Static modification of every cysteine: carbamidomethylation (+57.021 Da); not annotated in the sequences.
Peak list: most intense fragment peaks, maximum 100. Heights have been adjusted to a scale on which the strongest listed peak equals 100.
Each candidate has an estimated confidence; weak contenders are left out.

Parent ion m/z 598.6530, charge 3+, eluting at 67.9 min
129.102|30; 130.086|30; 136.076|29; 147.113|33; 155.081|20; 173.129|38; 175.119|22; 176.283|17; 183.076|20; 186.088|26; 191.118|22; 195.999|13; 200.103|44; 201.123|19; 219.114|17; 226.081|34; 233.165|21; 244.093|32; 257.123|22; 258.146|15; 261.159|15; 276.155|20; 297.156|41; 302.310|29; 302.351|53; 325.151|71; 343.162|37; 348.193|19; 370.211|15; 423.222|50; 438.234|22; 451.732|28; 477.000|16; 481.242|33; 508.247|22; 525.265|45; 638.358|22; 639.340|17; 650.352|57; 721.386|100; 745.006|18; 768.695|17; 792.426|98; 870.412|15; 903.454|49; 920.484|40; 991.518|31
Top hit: ENVLSLFAQAANLFEK [99%]
Modifications: none
Formula: C82H128N20O25
Precursor mass error: +0.7 ppm
Matched intensity: 74%
Cleavages seen: 10 of 15
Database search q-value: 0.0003
Fragment annotation:
| m/z | ion |
|---|---|
| 147.113 | y1 |
| 276.155 | y2 |
| 423.222 | y3 |
| 650.352 | y5 |
| 721.386 | y6 |
| 792.426 | y7 |
| 920.484 | y8 |
| 991.518 | y9 |
| 244.093 | b2 |
| 343.162 | b3 |
| 129.102 | y1-H2O |
| 130.086 | y1-NH3 |
| 258.146 | y2-H2O |
| 903.454 | y8-NH3 |
| 226.081 | b2-H2O |
| 325.151 | b3-H2O |
| 438.234 | b4-H2O |
| 525.265 | b5-H2O |
| 638.358 | b6-H2O |
| 639.340 | b6-NH3 |
| 173.129 | internal-LS-CO |
| 186.088 | internal-AN |
| 191.118 | internal-FA-CO |
| 200.103 | internal-AQ |
| 201.123 | internal-LS |
| 219.114 | internal-FA |
| 233.165 | internal-LF-CO |
| 257.123 | internal-AAN |
| 261.159 | internal-LF |
| 348.193 | internal-SLF |
| 370.211 | internal-AANL |

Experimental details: Sample origin: Giardia duodenalis assemblage B. Conditions of this sample: strain: WBC6; material: trophozoites; genotype: wild type (untransfected); medium: modified TYI-S-33. Digestion enzyme: trypsin. Note that the data were acquired on Q Exactive HF with HCD fragmentation.